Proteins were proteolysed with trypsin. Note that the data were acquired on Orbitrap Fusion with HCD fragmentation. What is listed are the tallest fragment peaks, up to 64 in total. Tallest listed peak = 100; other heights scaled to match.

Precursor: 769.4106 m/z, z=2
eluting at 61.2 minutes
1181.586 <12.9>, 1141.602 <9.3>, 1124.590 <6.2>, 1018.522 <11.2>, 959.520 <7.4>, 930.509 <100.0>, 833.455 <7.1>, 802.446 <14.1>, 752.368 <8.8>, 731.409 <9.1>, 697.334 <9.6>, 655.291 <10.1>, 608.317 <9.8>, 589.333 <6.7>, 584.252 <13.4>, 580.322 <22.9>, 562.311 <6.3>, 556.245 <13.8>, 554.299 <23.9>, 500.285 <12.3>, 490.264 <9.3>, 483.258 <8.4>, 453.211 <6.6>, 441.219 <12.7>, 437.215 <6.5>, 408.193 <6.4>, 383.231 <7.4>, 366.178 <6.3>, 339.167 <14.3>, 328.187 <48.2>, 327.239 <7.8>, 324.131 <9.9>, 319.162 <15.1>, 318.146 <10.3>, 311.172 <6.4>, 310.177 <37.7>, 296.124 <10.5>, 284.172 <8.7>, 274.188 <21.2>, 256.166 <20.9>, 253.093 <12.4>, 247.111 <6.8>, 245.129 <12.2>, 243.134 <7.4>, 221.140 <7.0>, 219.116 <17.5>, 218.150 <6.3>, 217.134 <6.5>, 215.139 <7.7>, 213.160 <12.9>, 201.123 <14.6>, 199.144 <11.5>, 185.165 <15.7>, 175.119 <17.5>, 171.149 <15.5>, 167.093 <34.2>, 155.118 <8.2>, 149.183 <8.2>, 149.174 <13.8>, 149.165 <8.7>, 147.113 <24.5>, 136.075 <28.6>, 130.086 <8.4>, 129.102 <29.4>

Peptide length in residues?
Length: 13 residues.

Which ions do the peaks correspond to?
930.509 y8; 310.177 b3-NH3; 136.075 immonium Y; 580.322 a5; 274.188 y2; 175.119 y1; 185.165 a2; 213.160 b2; 500.285 y4; 318.146 PGY internal; 608.317 b5; 483.258 y4-NH3; 833.455 y7; 1124.590 y9

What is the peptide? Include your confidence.
VINSH[Carbamidomethyl]PGYIPEVR, 90%

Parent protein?
phosphoribosylglycinamide formyltransferase 1 (purN, D5RFG8), residues 106 to 118.